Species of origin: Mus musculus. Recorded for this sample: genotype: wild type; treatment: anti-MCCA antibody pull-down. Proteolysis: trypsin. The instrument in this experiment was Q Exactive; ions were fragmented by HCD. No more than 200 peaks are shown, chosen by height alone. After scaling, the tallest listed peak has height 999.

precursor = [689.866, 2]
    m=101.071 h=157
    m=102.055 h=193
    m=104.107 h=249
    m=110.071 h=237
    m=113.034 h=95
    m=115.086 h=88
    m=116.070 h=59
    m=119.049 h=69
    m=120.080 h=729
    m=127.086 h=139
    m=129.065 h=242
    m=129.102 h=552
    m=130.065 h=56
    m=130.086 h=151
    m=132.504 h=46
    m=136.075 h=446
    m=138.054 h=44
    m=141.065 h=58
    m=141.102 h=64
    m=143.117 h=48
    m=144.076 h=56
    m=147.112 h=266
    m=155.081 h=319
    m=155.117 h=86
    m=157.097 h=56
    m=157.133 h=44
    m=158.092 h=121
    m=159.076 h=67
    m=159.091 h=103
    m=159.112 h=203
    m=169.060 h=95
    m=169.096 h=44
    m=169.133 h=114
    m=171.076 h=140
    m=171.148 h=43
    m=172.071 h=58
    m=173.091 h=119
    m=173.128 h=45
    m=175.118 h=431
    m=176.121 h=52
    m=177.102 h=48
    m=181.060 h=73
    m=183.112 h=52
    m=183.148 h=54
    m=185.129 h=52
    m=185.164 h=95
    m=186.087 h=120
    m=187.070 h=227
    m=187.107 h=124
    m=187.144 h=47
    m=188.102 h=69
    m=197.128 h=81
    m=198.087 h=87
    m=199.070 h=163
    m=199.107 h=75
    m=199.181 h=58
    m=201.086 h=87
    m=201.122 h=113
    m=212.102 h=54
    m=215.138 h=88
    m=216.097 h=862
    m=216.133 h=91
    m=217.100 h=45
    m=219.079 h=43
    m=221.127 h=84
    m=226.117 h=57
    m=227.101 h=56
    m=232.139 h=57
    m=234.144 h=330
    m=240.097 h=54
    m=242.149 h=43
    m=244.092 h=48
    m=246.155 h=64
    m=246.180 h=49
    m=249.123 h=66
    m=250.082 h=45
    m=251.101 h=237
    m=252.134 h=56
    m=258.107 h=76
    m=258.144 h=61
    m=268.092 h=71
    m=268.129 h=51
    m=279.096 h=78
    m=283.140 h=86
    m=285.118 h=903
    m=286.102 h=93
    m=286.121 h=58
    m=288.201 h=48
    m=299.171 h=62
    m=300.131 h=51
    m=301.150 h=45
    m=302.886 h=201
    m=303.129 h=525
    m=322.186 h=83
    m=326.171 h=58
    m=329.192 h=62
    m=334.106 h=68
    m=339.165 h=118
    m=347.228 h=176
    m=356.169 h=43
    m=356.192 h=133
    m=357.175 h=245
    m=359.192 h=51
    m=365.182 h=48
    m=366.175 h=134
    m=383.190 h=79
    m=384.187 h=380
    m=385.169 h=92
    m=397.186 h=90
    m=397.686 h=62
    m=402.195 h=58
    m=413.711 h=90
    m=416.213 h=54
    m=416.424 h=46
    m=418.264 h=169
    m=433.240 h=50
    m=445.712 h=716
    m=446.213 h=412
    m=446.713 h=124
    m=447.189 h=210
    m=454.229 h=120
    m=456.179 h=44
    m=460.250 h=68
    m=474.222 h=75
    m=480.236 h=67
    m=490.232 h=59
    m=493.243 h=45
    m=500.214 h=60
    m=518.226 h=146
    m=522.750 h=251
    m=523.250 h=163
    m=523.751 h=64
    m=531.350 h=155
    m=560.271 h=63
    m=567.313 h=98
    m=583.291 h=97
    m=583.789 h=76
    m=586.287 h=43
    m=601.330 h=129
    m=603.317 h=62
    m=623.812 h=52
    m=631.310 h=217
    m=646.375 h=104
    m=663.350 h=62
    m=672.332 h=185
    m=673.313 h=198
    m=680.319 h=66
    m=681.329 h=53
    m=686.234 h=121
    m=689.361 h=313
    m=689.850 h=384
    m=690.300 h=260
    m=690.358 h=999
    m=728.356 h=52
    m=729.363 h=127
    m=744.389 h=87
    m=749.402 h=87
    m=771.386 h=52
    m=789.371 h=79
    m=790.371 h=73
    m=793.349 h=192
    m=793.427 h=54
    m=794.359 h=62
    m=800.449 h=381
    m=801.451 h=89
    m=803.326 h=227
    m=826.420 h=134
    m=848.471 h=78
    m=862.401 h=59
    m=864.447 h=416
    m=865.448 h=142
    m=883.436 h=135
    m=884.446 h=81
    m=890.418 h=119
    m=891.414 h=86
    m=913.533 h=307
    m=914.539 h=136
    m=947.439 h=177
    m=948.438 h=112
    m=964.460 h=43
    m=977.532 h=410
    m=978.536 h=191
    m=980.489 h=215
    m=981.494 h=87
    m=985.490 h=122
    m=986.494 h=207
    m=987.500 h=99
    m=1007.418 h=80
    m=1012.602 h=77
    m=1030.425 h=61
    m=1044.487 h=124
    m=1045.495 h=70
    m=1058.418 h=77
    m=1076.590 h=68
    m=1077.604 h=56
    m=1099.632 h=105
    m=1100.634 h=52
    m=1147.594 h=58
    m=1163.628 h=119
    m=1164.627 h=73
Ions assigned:
y_1 +K 147.112
y_2 +S 234.144
y_3 +I 347.228
y_4 +A 418.264
y_5 +L 531.350
y_6 +D 646.375
y_8 +AM(ox) 864.447
y_9 +I 977.532
y_10 +V 1076.590
y_11 +S 1163.628
b_2 +TN 216.097
b_3 +S 303.129
b_4 +V 402.195
y_1-H2O 129.102
y_1-NH3 130.086
y_2-H2O 216.133
y_8-CH4SO 800.449
y_9-CH4SO 913.533
y_10-CH4SO 1012.602
y_11-CH4SO 1099.632
b_2-H2O 198.087
b_2-NH3 199.070
b_3-H2O 285.118
b_3-NH3 286.102
b_4-H2O 384.187
b_4-NH3 385.169
a_2 188.102
int NSV-H2O 283.140
int NSV 301.150
int AM(ox)D 334.106
int IAM(ox)D 447.189
b_2 isotope 217.100
b_3-H2O isotope 286.121
y_8-CH4SO isotope 801.451
y_8 isotope 865.448
y_9-CH4SO isotope 914.539
y_9 isotope 978.536
y_11-CH4SO isotope 1100.634
y_11 isotope 1164.627
Match: TNSVIAM(ox)DLAISK (near certain, 99%)
Modified residues: oxidation on M7; Formula: C58H103N15O21S; Theoretical neutral mass: 1377.7174 Da; From protein: Nidogen-1 (Nid1, P10493); Protein's organism: Mus musculus; Precursor neutral mass: 1377.717 Da; Residues whose order the peaks leave open: T1-N2, A6-M7